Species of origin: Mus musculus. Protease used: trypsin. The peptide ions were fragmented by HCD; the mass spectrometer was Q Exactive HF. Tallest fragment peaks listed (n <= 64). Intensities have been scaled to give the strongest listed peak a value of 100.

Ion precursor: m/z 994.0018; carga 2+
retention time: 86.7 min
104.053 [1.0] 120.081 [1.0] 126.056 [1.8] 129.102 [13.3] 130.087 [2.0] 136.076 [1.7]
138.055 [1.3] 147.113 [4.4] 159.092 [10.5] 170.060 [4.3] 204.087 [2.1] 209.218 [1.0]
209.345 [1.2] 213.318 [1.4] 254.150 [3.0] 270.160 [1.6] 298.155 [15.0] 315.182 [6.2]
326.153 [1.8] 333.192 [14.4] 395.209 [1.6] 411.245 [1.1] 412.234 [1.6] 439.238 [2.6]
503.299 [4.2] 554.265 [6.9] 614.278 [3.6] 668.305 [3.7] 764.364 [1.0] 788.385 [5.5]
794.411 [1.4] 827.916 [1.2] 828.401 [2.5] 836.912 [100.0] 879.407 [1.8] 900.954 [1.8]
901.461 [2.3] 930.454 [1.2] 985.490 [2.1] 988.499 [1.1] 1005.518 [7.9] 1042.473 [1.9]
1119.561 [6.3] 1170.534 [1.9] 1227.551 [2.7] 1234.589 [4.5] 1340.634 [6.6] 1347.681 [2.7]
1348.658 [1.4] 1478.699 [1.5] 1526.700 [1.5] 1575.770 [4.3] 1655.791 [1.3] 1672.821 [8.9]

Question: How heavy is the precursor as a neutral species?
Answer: Multiplying (m/z − 1.00728) by 2 gives a neutral mass of 1985.989 Da.

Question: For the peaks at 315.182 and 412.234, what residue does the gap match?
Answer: The peaks are 97.052 apart, matching proline (P) with residue mass 97.053.

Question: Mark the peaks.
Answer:
m/z 836.912: y14 2+
m/z 298.155: b2-NH3
m/z 333.192: y2
m/z 129.102: y1-H2O
m/z 159.092: immonium W
m/z 1672.821: y14
m/z 1005.518: y8
m/z 554.265: internal PPMID
m/z 1119.561: y9
m/z 315.182: b2
m/z 788.385: y13 2+
m/z 1234.589: y10
m/z 147.113: y1
m/z 1575.770: y13
m/z 503.299: y4
m/z 668.305: internal PPMIDN
m/z 1347.681: y11
m/z 439.238: internal PPMI
m/z 828.401: y14-NH3 2+
m/z 901.461: y15 2+ M+1
m/z 985.490: parent-NH3 2+
m/z 130.087: y1-NH3
m/z 900.954: y15 2+
m/z 326.153: internal PPM
m/z 136.076: immonium Y
m/z 395.209: b3-NH3
m/z 412.234: b3
m/z 1478.699: y12
m/z 794.411: y6
m/z 1655.791: y14-NH3
m/z 827.916: b14 2+
m/z 988.499: y8-NH3
m/z 104.053: immonium M

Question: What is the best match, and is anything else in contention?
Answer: WKPPMIDNPNYQGIWK
ID confidence: secure, 99%

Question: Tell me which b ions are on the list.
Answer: b2, b3 and b14.

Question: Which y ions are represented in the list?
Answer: y1, y2, y4, y6, y8, y9, y10, y11, y12, y13, y14 and y15.